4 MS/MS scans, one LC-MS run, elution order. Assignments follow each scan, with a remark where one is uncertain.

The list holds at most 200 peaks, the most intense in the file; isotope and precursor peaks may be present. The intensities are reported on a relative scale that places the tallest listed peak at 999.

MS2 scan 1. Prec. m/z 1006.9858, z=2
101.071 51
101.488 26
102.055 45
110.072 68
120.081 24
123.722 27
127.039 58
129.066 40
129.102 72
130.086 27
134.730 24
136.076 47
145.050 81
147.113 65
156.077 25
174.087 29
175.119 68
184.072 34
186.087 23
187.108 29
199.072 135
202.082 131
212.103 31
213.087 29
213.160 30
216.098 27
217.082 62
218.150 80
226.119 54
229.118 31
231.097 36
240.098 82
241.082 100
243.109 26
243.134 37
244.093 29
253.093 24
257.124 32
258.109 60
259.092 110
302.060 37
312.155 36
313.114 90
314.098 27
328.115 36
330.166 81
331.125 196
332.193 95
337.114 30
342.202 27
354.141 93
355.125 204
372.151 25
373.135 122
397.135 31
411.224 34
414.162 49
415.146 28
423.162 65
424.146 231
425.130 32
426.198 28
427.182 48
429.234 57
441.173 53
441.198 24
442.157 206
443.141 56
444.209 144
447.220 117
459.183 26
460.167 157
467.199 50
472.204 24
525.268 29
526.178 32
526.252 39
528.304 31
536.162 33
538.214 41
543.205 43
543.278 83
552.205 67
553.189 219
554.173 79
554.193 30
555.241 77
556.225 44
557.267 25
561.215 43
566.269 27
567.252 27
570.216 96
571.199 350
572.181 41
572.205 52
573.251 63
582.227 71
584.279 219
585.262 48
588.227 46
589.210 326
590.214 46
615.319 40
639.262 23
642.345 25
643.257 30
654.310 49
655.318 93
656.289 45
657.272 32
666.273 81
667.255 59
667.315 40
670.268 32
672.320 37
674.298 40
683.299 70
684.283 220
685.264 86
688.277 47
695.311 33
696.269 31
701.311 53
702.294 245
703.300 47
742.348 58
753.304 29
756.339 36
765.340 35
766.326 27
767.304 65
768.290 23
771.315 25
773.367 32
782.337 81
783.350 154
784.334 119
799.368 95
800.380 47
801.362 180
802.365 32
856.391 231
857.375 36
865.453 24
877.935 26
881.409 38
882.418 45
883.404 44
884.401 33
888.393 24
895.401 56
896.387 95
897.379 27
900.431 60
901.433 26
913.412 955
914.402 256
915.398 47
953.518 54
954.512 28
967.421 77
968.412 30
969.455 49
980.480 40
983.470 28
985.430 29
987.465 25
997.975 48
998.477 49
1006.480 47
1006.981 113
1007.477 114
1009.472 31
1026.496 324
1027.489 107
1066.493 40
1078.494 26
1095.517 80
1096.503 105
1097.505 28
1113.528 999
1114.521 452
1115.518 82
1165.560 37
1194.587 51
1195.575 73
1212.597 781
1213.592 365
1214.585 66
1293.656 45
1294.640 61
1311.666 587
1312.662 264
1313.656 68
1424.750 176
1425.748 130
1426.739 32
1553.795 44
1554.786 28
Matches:
  EQN[Deamidated]SEIVVSIGGGSAHDNAK - 0.55
  EQ[Deamidated]NSEIVVSIGGGSAHDNAK - 0.45
Localization is not certain.
Assignments for the first candidate: y12 = 1113.528; y10 = 913.412; y13 = 1212.597; y14 = 1311.666; y13 M+1 = 1213.592; b5-H2O = 571.199; b5 = 589.210; y11 = 1026.496; y14 M+1 = 1312.662; b6 = 702.294; y9 = 856.391; b6-H2O = 684.283; y5 = 584.279; b4-H2O = 442.157; b3-H2O = 355.125; internal QN[Deamidated]S = 331.125; b7 = 801.362; y15 = 1424.750; b4 = 460.167; b7-H2O = 783.350; internal SE-H2O = 199.072; internal GGS = 202.082; y15 M+1 = 1425.748; b3 = 373.135; b7-NH3 = 784.334; y4 = 447.220; prec++ M+1 = 1007.477; prec++ = 1006.981; y12-NH3 = 1096.503; b2-NH3 = 241.082; y3 = 332.193; y10-NH3 = 896.387; y8 = 799.368; y6 = 655.318; internal QN[Deamidated]S-H2O = 313.114; b6-NH3 = 685.264; b2-H2O = 240.098; y8-NH3 = 782.337; internal SEI = 330.166; y2 = 218.150; y12-H2O = 1095.517; y13-NH3 = 1195.575; y1-H2O = 129.102; y14 M+2 = 1313.656; immonium H = 110.072; y13 M+2 = 1214.585; y1 = 147.113; internal SE = 217.082; y14-NH3 = 1294.640; b8 = 900.431; b2 = 258.109; y7 = 742.348; internal SEIV = 429.234; b4-NH3 = 443.141; y10-H2O = 895.401; b5-H2O M+1 = 572.205; y13-H2O = 1194.587; immonium Q = 101.071; prec-H2O++ M+1 = 998.477; b9-H2O = 969.455; prec-H2O++ = 997.975; b6 M+1 = 703.300; b5 M+1 = 590.214; b8-H2O = 882.418; a1 = 102.055; y14-H2O = 1293.656; y16 = 1553.795; b8-NH3 = 883.404; a5 = 561.215; b5-NH3 = 572.181; a6 = 674.298; internal EI = 243.134; internal SEI-H2O = 312.155; internal GGS-H2O = 184.072; b8-NH3 M+1 = 884.401; y15 M+2 = 1426.739; a7 = 773.367; b7 M+1 = 802.365; y11-NH3 = 1009.472; internal IV = 213.160; internal QN[Deamidated] = 244.093; internal VS = 187.108; y12-NH3 M+1 = 1097.505; y16 M+1 = 1554.786; y5-NH3 = 567.252; internal GSA = 216.098; y1-NH3 = 130.086; y5-H2O = 566.269; internal EIV = 342.202; b8 M+1 = 901.433; b9 = 987.465; y12++ = 557.267; internal HD = 253.093; internal NA = 186.087

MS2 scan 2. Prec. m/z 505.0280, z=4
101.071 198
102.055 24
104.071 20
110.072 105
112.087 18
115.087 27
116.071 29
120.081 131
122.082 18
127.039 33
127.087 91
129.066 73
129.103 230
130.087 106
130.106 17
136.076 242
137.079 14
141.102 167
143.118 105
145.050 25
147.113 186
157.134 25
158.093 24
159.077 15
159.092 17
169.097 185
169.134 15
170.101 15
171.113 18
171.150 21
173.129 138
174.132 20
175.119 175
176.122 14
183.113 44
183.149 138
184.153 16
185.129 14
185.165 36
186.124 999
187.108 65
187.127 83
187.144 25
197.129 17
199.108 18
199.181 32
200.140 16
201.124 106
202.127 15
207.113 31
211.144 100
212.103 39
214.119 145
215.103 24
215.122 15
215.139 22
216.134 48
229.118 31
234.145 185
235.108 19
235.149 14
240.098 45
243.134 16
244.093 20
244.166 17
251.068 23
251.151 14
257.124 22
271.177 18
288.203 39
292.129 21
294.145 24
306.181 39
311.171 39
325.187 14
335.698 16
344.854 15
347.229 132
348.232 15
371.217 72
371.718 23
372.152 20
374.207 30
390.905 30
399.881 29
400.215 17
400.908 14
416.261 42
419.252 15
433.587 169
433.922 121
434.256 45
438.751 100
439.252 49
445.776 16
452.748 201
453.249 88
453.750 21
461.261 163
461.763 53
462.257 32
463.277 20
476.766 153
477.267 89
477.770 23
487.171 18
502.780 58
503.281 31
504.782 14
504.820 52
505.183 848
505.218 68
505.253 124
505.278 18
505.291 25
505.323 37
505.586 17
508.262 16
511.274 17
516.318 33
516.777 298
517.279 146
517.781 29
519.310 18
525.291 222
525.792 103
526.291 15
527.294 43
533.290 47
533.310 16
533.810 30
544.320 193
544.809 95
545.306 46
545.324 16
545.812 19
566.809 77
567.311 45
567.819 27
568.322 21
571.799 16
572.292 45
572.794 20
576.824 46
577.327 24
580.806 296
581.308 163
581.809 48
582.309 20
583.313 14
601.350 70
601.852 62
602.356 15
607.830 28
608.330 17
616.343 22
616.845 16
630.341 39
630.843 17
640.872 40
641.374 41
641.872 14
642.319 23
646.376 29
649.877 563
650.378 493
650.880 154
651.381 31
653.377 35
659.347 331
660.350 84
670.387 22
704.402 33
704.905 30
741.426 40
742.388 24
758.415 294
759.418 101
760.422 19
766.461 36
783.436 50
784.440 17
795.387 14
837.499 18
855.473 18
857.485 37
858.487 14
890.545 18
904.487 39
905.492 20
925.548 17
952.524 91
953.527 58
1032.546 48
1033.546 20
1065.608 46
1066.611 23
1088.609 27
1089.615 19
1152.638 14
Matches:
  K[Methyl]RELEAYQQVVDQQLR - 0.75
  KRE[Methyl]LEAYQQVVDQQLR - 0.05
  KRELE[Methyl]AYQQVVDQQLR - 0.05
Localization is not certain.
Assignments for the first candidate: y5 = 659.347; b8++ = 516.777; b9++ = 580.806; y6 = 758.415; immonium Y = 136.076; b7++ = 452.748; immonium Q = 101.071; y4 = 544.320; y1 = 175.119; b9++ M+1 = 581.308; b8++ M+1 = 517.279; y6 M+1 = 759.418; b7++ M+1 = 453.249; y5 M+1 = 660.350; b6++ = 371.217; b8 = 1032.546; b9++ M+2 = 581.809; b9-NH3++ = 572.292; y4-NH3 = 527.294; y3 = 416.261; b6 = 741.426; b10++ = 630.341; b7 = 904.487; y2 = 288.203; y7 = 857.485; b8++ M+2 = 517.781; immonium E = 102.055; y1-NH3 = 158.093; y5-NH3 = 642.319; b6++ M+1 = 371.718; b5 = 670.387; b7++ M+2 = 453.750; b8 M+1 = 1033.546; b9-NH3++ M+1 = 572.794; b7 M+1 = 905.492; internal DQQ = 372.152; b9++ M+3 = 582.309; y6 M+2 = 760.422; immonium R-NH3 = 112.087; b4++ = 271.177; b10++ M+1 = 630.843; b5++ = 335.698; y4 M+1 = 545.324; b9-H2O++ = 571.799; b8-NH3++ = 508.262; b8+++ = 344.854; y7 M+1 = 858.487; y1 M+1 = 176.122; immonium Y M+1 = 137.079

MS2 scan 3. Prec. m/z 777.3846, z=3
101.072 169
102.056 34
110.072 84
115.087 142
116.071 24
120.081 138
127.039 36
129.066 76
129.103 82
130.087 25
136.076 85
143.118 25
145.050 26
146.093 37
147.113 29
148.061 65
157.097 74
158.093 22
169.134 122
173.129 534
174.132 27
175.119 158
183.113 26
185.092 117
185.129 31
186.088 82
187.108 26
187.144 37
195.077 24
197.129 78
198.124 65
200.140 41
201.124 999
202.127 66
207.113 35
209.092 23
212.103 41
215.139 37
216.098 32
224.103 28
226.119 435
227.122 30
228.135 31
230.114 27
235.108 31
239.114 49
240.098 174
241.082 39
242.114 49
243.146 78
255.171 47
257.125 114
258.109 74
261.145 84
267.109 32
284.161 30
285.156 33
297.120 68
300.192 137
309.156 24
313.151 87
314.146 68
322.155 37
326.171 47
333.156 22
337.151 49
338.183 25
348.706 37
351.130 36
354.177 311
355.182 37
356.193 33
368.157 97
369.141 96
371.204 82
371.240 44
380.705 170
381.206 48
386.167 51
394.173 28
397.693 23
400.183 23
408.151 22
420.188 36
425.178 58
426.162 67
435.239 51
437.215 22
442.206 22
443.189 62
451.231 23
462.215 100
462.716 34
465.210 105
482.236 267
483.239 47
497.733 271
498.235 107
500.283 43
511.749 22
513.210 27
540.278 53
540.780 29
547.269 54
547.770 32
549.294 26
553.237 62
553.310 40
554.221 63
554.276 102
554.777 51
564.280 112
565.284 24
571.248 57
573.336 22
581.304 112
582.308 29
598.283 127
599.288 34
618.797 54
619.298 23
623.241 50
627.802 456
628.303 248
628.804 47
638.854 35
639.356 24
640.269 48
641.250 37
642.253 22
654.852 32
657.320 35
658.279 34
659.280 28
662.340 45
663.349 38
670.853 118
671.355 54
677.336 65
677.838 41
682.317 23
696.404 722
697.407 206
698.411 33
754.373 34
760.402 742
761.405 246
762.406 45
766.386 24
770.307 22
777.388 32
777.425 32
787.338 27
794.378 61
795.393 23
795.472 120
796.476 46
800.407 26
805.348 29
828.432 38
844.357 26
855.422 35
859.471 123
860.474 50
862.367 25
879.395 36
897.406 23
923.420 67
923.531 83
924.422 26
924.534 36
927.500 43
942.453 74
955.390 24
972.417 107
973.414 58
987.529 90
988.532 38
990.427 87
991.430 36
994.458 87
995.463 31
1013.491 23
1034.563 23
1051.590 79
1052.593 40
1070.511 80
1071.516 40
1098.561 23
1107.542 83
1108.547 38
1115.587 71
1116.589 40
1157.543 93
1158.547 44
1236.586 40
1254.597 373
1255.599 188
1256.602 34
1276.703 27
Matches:
  QQQ[Deamidated]GQSFGQPQQQVPVEIM[Oxidation]R - 0.50
  QQ[Deamidated]QGQSFGQPQQQVPVEIM[Oxidation]R - 0.40
  Q[Deamidated]QQGQSFGQPQQQVPVEIM[Oxidation]R - 0.10
Localization is not certain.
Assignments for the first candidate: y6 = 760.402; y6-CH4SO = 696.404; internal QPQ = 354.177; internal QPQQ = 482.236; y6 M+1 = 761.405; y6-CH4SO M+1 = 697.407; b2-NH3 = 240.098; y6++ = 380.705; a1 = 101.072; y1 = 175.119; immonium F = 120.081; y7 = 859.471; y7-CH4SO = 795.472; y11++ = 670.853; b2 = 257.125; internal PQQQV = 581.304; y4 = 564.280; b9-H2O = 972.417; b3-H2O = 368.157; b3-NH3 = 369.141; y8 = 987.529; b9 = 990.427; y8-CH4SO = 923.531; y9-CH4SO = 1051.590; y9 = 1115.587; b4-NH3 = 426.162; b5-NH3 = 554.221; b5-H2O = 553.237; b4 = 443.189; b9-H2O M+1 = 973.414; b4-H2O = 425.178; b5 = 571.248; y11++ M+1 = 671.355; b3 = 386.167; y3 = 435.239; y7 M+1 = 860.474; b2-H2O = 239.114; y6++ M+1 = 381.206; b6-H2O = 640.269; internal PVE = 326.171; internal QPQQ M+1 = 483.239; y7-CH4SO M+1 = 796.476; y6 M+2 = 762.406; y11-NH3++ = 662.340; y3-CH4SO = 371.240; y4-CH4SO = 500.283; y9 M+1 = 1116.589; y9-CH4SO M+1 = 1052.593; y8 M+1 = 988.532; y6-CH4SO++ = 348.706; y2 = 322.155; b6-NH3 = 641.250; internal QPQ M+1 = 355.182; internal GQSF = 420.188; b9 M+1 = 991.430; y8-CH4SO M+1 = 924.534; y11-CH4SO++ = 638.854; b6 = 658.279; immonium E = 102.056; y6-CH4SO M+2 = 698.411; internal QQV = 356.193; b7 = 805.348; internal PQQQV M+1 = 582.308; b6 M+1 = 659.280; b7-H2O = 787.338; y11-CH4SO = 1276.703; y9-H2O++ = 549.294; b8-H2O = 844.357; b8 = 862.367; y4 M+1 = 565.284; y11-CH4SO++ M+1 = 639.356; y9-NH3 = 1098.561; b6-NH3 M+1 = 642.253; internal FGQ = 333.156; y1-NH3 = 158.093

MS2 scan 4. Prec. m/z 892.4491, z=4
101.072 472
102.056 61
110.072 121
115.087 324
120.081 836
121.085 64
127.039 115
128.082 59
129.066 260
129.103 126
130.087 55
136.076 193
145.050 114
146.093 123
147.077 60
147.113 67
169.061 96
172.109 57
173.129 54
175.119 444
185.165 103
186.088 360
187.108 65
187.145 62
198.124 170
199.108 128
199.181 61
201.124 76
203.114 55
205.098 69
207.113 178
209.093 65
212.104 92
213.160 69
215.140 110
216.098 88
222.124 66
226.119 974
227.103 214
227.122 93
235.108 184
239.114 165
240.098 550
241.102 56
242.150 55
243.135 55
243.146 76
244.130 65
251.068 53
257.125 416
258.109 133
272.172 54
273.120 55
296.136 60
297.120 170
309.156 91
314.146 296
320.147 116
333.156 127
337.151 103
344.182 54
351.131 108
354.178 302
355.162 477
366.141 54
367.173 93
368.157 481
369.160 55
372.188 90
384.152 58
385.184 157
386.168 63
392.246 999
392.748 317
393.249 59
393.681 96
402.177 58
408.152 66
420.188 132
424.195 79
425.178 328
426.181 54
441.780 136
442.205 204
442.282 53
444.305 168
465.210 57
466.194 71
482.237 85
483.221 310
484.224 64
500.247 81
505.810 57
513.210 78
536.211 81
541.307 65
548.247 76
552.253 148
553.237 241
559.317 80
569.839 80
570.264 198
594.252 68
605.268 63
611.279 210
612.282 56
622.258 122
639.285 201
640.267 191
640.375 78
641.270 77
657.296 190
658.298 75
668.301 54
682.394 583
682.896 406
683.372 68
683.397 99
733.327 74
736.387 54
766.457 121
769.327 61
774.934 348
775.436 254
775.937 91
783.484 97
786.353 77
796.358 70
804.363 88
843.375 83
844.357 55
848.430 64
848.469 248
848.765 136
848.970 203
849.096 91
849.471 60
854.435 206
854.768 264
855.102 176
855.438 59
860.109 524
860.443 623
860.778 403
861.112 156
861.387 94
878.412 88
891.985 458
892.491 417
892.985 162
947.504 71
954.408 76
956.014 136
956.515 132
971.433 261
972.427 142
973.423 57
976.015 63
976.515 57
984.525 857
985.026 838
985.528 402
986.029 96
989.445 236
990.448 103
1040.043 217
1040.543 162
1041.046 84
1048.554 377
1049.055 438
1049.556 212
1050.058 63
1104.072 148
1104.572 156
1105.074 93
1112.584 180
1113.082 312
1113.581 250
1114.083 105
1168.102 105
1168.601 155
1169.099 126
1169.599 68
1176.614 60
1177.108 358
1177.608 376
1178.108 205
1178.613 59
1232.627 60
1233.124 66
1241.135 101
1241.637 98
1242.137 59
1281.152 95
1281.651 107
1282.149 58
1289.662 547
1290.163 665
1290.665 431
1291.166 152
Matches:
  QQQGQSFGQPQQ[Deamidated]QQGQSFGQPQQQVPIEIRR - 0.65
  QQQGQSFGQPQQQ[Deamidated]QGQSFGQPQQQVPIEIRR - 0.25
  QQQGQSFGQPQ[Deamidated]QQQGQSFGQPQQQVPIEIRR - 0.05
Localization is not certain.
Assignments for the first candidate: y6++ = 392.246; internal QP = 226.119; y17++ = 984.525; y17++ M+1 = 985.026; immonium F = 120.081; y22++ M+1 = 1290.163; y22+++ M+1 = 860.443; y11++ = 682.394; b2-NH3 = 240.098; y22++ = 1289.662; y22+++ = 860.109; b3-NH3 = 368.157; internal PQQ[Deamidated] = 355.162; a1 = 101.072; y1 = 175.119; y18++ M+1 = 1049.055; y22++ M+2 = 1290.665; b2 = 257.125; y11++ M+1 = 682.896; y22+++ M+2 = 860.778; y17++ M+2 = 985.528; y18++ = 1048.554; y20++ M+1 = 1177.608; internal QG = 186.088; y20++ = 1177.108; y13++ = 774.934; b4-NH3 = 425.178; y6++ M+1 = 392.748; y19++ M+1 = 1113.082; internal QPQQ[Deamidated] = 483.221; internal QPQ = 354.178; internal QQG = 314.146; b9-H2O = 971.433; y13++ M+1 = 775.436; y19++ M+2 = 1113.581; y14++ = 848.469; b5-NH3 = 553.237; b9 = 989.445; y18-NH3++ = 1040.043; y18++ M+2 = 1049.556; internal PQQ[Deamidated]QQ = 611.279; y20++ M+2 = 1178.108; b4 = 442.205; y14++ M+1 = 848.970; b6-H2O = 639.285; b5 = 570.264; b6-NH3 = 640.267; b6 = 657.296; internal SF = 235.108; y19++ = 1112.584; internal SF-CO = 207.113; internal QP-CO = 198.124; y3 = 444.305; b2-H2O = 239.114; y18-NH3++ M+1 = 1040.543; b3 = 385.184; y22+++ M+3 = 861.112; y19-NH3++ M+1 = 1104.572; y20-H2O++ M+1 = 1168.601; y22++ M+3 = 1291.166; b5-H2O = 552.253; y19-NH3++ = 1104.072; y7++ = 441.780; y16++ = 956.014; internal QQ[Deamidated] = 258.109; internal GQSF = 420.188; y16++ M+1 = 956.515; internal FGQ = 333.156; y20-H2O++ M+2 = 1169.099; y6-NH3 = 766.457; internal IE-CO = 215.140; y22-NH3++ M+1 = 1281.651; y19++ M+3 = 1114.083; y20-H2O++ = 1168.102; b9 M+1 = 990.448; y21++ = 1241.135; y11++ M+2 = 683.397; y21++ M+1 = 1241.637; y6 = 783.484; y17++ M+3 = 986.029; y22-NH3++ = 1281.152; b8 = 861.387; y19-NH3++ M+2 = 1105.074; internal QP M+1 = 227.122; b3-H2O = 367.173; y13++ M+2 = 775.937; internal QS = 216.098; b7 = 804.363; internal QPQQ = 482.237; y18-NH3++ M+2 = 1041.046; b8-H2O = 843.375; y9++ = 569.839; b4-H2O = 424.195; b6-NH3 M+1 = 641.270; b7-H2O = 786.353; b6 M+1 = 658.298; y16-NH3++ = 947.504; internal FG = 205.098; y20-H2O++ M+3 = 1169.599; y21-NH3++ M+1 = 1233.124; immonium F M+1 = 121.085; internal QPQQ[Deamidated] M+1 = 484.224; internal QQ[Deamidated]Q = 386.168; y18++ M+3 = 1050.058; y17-NH3++ = 976.015; immonium E = 102.056; y14++ M+2 = 849.471; y21-NH3++ = 1232.627; y6++ M+2 = 393.249; y21++ M+2 = 1242.137; y20++ M+3 = 1178.613; y22-NH3++ M+2 = 1282.149; y17-NH3++ M+1 = 976.515; y8++ = 505.810; b2-NH3 M+1 = 241.102; internal PQQ[Deamidated]QQ M+1 = 612.282; internal GQS = 273.120; internal IE = 243.135; b8-NH3 = 844.357; b3-NH3 M+1 = 369.160; b4-NH3 M+1 = 426.181; internal PQQ[Deamidated]QQG = 668.301; y7++ M+1 = 442.282

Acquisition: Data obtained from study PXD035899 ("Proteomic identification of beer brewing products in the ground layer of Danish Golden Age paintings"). Canvas samples extracted in GuHCl/TCEP/CAA/Tris at 80°C, LysC then trypsin digestion, C18 stage-tip cleanup; nanoLC C18 77 min gradient, DDA on Q Exactive HF (pilot top12, main top10) or Q Exactive HF-X. Protein cleavage by trypsin. The instrument in this experiment was Q Exactive HF; ions were fragmented by HCD.